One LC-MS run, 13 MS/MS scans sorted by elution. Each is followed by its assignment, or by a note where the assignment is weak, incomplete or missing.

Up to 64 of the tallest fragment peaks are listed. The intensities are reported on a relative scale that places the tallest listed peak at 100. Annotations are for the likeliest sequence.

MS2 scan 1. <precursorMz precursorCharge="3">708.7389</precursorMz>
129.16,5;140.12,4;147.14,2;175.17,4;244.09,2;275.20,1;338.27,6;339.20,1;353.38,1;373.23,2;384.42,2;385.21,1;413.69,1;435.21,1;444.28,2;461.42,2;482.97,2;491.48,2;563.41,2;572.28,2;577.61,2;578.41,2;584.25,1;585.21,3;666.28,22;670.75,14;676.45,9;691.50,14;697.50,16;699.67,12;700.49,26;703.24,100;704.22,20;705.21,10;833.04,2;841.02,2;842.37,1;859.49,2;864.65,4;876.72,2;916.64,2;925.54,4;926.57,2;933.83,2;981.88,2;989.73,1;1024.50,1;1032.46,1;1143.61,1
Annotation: no assignments
Potential peptides: not identified

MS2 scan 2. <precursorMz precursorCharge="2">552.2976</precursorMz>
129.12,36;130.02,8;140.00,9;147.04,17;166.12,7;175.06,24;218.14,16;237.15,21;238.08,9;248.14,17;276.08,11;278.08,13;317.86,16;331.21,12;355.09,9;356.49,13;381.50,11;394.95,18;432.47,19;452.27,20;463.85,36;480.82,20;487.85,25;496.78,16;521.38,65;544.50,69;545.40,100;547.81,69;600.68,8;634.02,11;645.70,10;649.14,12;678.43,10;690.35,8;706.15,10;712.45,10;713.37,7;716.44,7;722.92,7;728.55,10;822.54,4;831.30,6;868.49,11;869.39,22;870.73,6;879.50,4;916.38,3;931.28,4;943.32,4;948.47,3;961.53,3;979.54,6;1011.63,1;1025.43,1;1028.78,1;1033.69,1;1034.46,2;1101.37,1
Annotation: no assignments
Potential peptides: no confident match

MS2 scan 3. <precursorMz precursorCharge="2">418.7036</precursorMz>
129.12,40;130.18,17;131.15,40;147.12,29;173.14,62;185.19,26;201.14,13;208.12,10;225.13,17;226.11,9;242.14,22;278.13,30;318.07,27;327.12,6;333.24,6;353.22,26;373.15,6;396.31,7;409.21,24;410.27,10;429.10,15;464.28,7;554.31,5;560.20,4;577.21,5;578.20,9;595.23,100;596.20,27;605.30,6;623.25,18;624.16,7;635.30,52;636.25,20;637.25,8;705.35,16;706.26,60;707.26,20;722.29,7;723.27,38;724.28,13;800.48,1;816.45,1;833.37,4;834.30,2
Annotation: 595.23 [y5], 706.26 [y6-17], 129.12 [y1-18], 723.27 [y6], 278.13 [y2], 147.12 [y1], 596.20 [y5 iso1], 353.22 [y6-18^2+], 409.21 [y3], 242.14 [b2], 707.26 [y6-17 iso1], 225.13 [b2-17], 705.35 [y6-18], 724.28 [y6 iso1], 578.20 [y5-17], 577.21 [y5-18]
Potential peptides:
1) LQGEMMK (confidence 90%)
Precursor error: -0.7 ppm
Protein: Vesicle-associated membrane protein-associated protein A (Vapa, Q9WV55)

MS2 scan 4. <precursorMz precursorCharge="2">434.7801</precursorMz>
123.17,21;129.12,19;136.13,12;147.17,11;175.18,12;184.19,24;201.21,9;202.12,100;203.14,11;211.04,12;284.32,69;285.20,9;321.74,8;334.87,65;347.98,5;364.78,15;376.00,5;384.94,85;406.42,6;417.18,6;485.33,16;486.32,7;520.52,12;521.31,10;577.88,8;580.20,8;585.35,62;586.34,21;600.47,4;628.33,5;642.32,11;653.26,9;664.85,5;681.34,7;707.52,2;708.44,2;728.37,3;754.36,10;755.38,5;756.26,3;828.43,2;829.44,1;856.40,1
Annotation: no assignments
Potential peptides: not identified

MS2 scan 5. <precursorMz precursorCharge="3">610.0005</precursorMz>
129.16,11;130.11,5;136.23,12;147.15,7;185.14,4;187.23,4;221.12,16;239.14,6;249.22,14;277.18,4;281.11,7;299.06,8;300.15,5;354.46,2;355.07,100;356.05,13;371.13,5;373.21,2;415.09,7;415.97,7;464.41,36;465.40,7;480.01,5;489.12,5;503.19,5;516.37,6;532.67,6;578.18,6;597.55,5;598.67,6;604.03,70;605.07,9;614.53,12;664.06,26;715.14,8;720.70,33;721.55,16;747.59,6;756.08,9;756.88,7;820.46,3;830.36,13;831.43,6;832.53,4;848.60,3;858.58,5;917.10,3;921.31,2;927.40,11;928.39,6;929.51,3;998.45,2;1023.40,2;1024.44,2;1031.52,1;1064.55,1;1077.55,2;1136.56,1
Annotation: no assignments
Potential peptides: unassigned

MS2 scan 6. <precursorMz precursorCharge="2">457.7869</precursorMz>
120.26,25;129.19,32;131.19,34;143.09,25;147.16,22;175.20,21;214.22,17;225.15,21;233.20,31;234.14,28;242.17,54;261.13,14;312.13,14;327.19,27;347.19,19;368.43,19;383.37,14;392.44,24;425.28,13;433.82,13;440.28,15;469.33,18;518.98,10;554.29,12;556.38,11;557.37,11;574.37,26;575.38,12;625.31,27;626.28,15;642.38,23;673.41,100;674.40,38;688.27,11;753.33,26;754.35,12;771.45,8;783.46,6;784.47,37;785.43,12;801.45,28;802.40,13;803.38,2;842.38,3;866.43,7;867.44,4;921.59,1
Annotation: 673.41 [y6], 242.17 [b2], 674.40 [y6 iso1], 784.47 [y7-17], 129.19 [y1-18], 234.14 [y2], 801.45 [y7], 574.37 [y5], 147.16 [y1], 225.15 [b2-17], 347.19 [y3], 214.22 [a2], 802.40 [y7 iso1], 575.38 [y5 iso1], 785.43 [y7-17 iso1], 556.38 [y5-18], 783.46 [y7-18]
Potential peptides:
1) LQVNLLSK (confidence 95%)
Precursor error: -0.5 ppm
Protein: Kinase non-catalytic C-lobe domain-containing protein 1 (Kndc1, Q0KK55)

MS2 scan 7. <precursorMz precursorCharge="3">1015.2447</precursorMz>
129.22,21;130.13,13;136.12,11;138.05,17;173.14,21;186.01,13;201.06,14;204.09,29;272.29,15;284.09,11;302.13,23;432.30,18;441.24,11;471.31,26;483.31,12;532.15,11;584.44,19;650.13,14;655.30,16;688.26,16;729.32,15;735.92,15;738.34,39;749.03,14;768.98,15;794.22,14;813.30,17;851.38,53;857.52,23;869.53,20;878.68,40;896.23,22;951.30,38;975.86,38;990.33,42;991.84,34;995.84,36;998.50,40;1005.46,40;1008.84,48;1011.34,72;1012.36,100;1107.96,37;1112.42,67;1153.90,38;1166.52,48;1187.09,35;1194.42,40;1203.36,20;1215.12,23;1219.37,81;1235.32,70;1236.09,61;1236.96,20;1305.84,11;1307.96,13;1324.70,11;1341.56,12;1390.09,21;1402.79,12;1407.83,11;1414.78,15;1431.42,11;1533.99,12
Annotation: no assignments
Potential peptides: unknown

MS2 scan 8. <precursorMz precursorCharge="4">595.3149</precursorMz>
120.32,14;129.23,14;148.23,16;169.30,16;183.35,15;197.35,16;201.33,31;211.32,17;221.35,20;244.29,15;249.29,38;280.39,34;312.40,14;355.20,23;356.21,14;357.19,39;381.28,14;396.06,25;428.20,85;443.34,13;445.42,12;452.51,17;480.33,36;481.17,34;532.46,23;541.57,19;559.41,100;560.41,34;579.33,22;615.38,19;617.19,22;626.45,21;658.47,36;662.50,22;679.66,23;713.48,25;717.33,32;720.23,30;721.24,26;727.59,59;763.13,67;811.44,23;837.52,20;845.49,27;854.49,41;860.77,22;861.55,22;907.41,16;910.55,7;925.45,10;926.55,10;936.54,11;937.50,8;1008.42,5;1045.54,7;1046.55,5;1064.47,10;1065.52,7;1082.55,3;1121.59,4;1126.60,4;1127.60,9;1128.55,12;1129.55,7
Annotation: no assignments
Potential peptides: unknown

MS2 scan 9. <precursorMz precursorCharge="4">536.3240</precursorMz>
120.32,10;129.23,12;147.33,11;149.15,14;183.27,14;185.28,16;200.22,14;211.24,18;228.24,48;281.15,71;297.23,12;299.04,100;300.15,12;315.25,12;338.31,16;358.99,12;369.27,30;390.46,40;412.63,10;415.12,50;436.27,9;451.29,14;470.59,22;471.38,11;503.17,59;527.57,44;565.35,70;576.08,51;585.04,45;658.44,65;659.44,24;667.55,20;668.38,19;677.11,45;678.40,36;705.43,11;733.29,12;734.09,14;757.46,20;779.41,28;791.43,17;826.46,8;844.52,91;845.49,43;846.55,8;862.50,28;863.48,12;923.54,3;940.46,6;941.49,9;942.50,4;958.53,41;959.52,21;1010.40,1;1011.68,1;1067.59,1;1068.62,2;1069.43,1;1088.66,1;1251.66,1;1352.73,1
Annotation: no assignments
Potential peptides: unassigned

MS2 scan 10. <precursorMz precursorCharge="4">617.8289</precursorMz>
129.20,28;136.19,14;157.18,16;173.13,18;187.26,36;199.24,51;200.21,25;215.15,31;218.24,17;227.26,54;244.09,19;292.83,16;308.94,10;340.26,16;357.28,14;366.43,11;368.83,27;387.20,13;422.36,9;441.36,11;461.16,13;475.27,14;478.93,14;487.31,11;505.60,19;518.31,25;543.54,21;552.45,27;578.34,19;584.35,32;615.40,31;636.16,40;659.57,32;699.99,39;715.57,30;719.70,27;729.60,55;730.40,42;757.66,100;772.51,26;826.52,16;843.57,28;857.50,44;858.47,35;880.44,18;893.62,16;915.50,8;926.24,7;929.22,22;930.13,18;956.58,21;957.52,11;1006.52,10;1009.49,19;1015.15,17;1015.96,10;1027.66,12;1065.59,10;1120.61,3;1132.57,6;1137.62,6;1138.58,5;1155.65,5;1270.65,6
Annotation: no assignments
Potential peptides: no confident match

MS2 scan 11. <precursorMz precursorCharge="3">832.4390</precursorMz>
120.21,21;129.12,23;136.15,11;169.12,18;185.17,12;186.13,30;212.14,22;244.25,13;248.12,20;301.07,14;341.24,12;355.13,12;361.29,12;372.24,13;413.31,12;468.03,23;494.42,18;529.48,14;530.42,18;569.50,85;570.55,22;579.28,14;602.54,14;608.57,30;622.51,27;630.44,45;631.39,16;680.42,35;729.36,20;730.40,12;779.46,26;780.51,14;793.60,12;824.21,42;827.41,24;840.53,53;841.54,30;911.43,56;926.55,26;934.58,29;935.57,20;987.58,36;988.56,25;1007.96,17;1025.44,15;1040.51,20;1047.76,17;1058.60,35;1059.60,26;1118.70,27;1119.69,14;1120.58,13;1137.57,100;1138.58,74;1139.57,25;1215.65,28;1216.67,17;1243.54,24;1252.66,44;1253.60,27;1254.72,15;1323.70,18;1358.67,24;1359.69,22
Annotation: no assignments
Potential peptides: no confident match

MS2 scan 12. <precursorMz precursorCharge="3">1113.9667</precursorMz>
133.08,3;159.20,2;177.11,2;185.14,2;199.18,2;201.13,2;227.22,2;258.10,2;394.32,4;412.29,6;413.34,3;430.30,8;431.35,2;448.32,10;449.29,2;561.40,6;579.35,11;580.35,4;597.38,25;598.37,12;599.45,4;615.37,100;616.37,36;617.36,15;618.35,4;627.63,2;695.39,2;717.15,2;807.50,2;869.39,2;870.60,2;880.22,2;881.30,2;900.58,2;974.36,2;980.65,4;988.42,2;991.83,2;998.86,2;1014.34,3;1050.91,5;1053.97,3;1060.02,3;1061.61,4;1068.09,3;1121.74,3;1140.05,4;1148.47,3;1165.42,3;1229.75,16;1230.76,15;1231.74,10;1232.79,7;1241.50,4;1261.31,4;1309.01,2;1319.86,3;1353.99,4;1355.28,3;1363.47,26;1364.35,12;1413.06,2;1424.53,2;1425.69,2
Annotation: no assignments
Potential peptides: none found

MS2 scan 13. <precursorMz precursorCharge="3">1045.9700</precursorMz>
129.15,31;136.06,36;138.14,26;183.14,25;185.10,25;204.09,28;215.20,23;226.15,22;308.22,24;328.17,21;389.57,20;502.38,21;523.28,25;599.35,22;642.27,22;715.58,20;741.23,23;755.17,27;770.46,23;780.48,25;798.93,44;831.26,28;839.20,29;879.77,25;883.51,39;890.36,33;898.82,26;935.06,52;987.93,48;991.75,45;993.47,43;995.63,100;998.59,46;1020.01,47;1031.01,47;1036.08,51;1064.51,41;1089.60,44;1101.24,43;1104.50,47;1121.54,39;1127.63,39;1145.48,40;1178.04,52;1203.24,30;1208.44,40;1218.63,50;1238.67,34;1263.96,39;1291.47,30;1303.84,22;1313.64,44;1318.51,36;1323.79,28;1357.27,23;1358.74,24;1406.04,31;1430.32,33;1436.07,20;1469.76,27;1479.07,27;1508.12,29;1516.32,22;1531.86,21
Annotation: no assignments
Potential peptides: unknown

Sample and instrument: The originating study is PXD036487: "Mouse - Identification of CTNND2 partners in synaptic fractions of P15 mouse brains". Organism of origin: Mus musculus. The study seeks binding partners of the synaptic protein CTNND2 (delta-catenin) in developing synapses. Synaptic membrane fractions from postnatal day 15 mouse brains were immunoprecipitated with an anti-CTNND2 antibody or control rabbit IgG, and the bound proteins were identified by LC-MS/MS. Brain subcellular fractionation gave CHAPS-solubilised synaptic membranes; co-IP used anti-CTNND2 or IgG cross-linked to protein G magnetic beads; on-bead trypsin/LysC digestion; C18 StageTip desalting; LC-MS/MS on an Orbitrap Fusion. Sample conditions: strain: Swiss; material: brain synaptic membrane fraction; time: postnatal day 15. Proteins were cut into peptides with trypsin. Fragmentation was carried out by HCD, with Orbitrap Fusion as the instrument. The fragment scans are low resolution (about ±0.5 m/z).